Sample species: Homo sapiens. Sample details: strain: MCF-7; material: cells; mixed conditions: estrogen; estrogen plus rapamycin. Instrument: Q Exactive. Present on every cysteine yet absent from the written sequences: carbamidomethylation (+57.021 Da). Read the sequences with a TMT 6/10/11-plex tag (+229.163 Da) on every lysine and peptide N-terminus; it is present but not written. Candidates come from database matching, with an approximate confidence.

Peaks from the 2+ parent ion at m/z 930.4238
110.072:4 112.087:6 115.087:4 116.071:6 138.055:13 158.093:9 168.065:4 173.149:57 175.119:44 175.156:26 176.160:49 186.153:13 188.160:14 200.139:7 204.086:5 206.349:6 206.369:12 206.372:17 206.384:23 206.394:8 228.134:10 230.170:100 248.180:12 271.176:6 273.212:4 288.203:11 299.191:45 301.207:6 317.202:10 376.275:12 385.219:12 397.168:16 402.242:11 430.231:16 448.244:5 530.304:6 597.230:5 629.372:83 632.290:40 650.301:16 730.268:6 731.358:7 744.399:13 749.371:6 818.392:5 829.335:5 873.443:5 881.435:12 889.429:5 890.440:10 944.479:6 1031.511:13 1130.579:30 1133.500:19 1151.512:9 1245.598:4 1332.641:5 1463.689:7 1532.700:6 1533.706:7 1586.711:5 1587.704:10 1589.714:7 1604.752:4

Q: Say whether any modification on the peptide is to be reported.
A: Reportable modification: yes; phosphorylation on S1.

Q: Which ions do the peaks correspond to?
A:
y1+	175.12
y2+	288.20
y3+	402.24
y4+	530.30
y5+	629.37
y6+	744.40
y7+	873.44
y8+	944.48
y9+	1031.51
y10+	1130.58
y11+	1245.60
y12+	1332.64
y13+	1463.69
b1+	397.17
b4+	730.27
b5+	829.34
y1-NH3+	158.09
y2-NH3+	271.18
y3-NH3+	385.22
b2-H3PO4+	430.23
b3-H2O+	597.23
b4-H3PO4+	632.29
b5-H3PO4+	731.36
b6-H3PO4+	818.39
b7-H3PO4+	889.43
b9-H3PO4+	1133.50
parent-H3PO4++	881.44
internal-VQ-CO	200.14
internal-VQ	228.13
immonium R-NH3	112.09
whole tag	230.17

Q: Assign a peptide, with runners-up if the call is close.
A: S[Phospho]MSDVSAEDVQNLR
Confidence: very high
Other candidates: none

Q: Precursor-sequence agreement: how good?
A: Referenced to the computed m/z of 930.4240, the error is -0.2 ppm.

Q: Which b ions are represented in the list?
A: b1, b4 and b5.